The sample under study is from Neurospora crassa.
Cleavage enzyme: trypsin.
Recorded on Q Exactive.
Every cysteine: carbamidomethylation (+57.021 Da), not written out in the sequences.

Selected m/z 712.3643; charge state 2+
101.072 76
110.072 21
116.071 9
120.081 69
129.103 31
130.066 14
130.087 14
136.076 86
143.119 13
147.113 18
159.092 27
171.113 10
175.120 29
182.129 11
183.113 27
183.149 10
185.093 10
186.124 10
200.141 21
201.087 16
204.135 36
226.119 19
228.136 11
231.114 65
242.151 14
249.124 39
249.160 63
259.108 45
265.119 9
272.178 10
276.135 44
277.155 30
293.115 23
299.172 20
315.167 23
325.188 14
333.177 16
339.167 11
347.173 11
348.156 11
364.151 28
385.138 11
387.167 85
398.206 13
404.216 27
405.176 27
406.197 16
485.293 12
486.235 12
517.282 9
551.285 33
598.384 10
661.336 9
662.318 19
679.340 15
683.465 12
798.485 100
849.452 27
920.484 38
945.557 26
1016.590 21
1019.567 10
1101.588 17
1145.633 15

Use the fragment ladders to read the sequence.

The 2+ precursor ion, m/z 712.3643, has neutral mass 1422.714 Da.

y ladder as read from the C-terminus, with water plus a proton (19.018) as the base:
y1 147.113: +128.095 = K
y2 204.135: +57.022 = G
y3 333.177: +129.042 = E
y4 404.216: +71.039 = A
y5 551.285: +147.069 = F
y6 679.340: +128.055 = Q
y8 849.452: +170.112 = a gap that may be A + V, or G + L/I (this step gives no order)
y9 920.484: +71.032 = A
y10 1019.567: +99.083 = V
From the final y ion to the full peptide (MH+): 404.15 = an unread stretch

These steps get as far as {404.15}VA{170.112}QFAEGK, leaving the gaps open.

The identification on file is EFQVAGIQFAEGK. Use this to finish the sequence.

Gap 404.15 -> EFQ (404.170)
Gap 170.112 -> GI (170.106)
Calculated mass 1422.714 Da; observed 1422.714 Da.

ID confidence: 99%
Interpreted peaks: 147.113 [y1], 204.135 [y2], 333.177 [y3], 404.216 [y4], 551.285 [y5], 679.340 [y6], 849.452 [y8], 920.484 [y9], 1019.567 [y10], 405.176 [b3], 129.103 [y1-H2O], 130.087 [y1-NH3], 186.124 [y2-H2O], 315.167 [y3-H2O], 661.336 [y6-H2O], 662.318 [y6-NH3], 259.108 [b2-H2O], 387.167 [b3-H2O], 486.235 [b4-H2O], 249.124 [a2], 228.136 [internal-VAG], 242.151 [internal-AGI], 299.172 [internal-QVA], 347.173 [internal-QFA], 348.156 [internal-FAE], 101.072 [Imm-Q], 120.081 [Imm-F]